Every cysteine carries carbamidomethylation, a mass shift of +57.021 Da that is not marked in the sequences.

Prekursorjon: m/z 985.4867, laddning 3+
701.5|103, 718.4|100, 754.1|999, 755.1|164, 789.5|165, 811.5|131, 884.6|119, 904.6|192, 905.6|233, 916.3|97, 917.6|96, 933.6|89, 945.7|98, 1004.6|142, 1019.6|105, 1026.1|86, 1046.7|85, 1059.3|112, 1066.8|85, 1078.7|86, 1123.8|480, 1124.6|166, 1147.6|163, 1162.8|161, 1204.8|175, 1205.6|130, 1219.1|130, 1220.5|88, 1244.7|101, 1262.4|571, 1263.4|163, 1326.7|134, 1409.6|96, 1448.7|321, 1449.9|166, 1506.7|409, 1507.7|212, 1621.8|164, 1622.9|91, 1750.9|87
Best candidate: GFVKNYPVVSIEDPFDQDDWAAWKK (prob. 0.99)
Theoretical neutral mass: 2953.4287 Da
Precursor error: +3.3 ppm
Explained intensity: 71%
Bond coverage: 14 of 24
Protein: Alpha-enolase (ENO1, P51913)
Residues: 282-306
Identified fragments:
* 754.1 = y12²⁺
* 789.5 = y6
* 811.5 = y13²⁺
* 884.6 = y22³⁺
* 904.6 = y7
* 905.6 = b8
* 917.6 = y23³⁺
* 1004.6 = b9
* 1019.6 = y8
* 1123.8 = y19²⁺
* 1147.6 = y9
* 1204.8 = b11
* 1205.6 = b11 M+1
* 1244.7 = y10-H2O
* 1262.4 = y21²⁺
* 1409.6 = y11
* 1448.7 = b13
* 1506.7 = y12
* 1507.7 = y12 M+1
* 1621.8 = y13
* 1622.9 = y13 M+1
* 1750.9 = y14

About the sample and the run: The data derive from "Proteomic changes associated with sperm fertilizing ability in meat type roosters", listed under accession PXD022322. The sample under study is from Gallus gallus. Sample details: material: spermatozoa. The proteins were cleaved with trypsin. Recorded on LTQ Orbitrap Velos. Fragment masses are of low resolution, good to about 0.5 m/z.